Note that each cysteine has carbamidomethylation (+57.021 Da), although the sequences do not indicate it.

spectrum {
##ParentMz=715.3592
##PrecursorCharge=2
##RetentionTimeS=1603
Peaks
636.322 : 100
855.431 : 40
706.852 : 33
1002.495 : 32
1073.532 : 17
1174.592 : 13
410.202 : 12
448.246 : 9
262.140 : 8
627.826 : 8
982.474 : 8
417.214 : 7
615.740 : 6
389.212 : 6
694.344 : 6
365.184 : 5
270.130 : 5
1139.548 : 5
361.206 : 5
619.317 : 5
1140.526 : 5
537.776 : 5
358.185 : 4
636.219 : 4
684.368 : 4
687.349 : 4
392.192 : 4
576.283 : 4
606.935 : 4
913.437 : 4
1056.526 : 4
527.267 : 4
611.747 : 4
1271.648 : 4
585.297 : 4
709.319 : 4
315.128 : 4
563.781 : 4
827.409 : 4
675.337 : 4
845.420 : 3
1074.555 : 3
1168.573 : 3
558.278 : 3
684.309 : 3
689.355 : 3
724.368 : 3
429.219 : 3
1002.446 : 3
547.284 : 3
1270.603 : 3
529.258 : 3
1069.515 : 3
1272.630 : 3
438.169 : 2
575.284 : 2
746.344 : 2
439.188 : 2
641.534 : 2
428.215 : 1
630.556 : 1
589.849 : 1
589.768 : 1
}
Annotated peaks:
262.140  y2
361.206  y3
448.246  y4
585.297  y5
684.368  y6
855.431  y8
1002.495  y9
1073.532  y10
1174.592  y11
1271.648  y12
636.322  y12(2+)
428.215  b5
575.284  b6
746.344  b8
845.420  b9
982.474  b10
1069.515  b11
1168.573  b12
1056.526  y10-NH3
410.202  b5-H2O
827.409  b9-H2O
576.283  b12-NH3(2+)
547.284  a6
706.852  p-NH3(2+)
417.214  internal-PTAF
Putative IDs: {"GTPTAFGNVHSVDK": "firm, 99%"}
Modified residues: none
Theoretical neutral mass: 1428.6997 Da
Precursor error: +2.9 ppm
Explained intensity: 69%
Cleavages seen: 10 of 13
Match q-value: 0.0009
Protein: Outer membrane protein beta-barrel domain-containing protein (Fjoh_1311, A5FKD0)
Residues: 183-196
Taxon: Flavobacterium johnsoniae
Residues the ladder does not order: G1-T2, G7-N8, D13-K14

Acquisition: Taxonomy: Flavobacterium johnsoniae. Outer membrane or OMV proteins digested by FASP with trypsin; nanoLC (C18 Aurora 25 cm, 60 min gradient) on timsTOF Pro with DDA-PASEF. Conditions of this sample: medium: CYE medium. Digestion of the proteins employed trypsin. Acquisition was done on timsTOF Pro.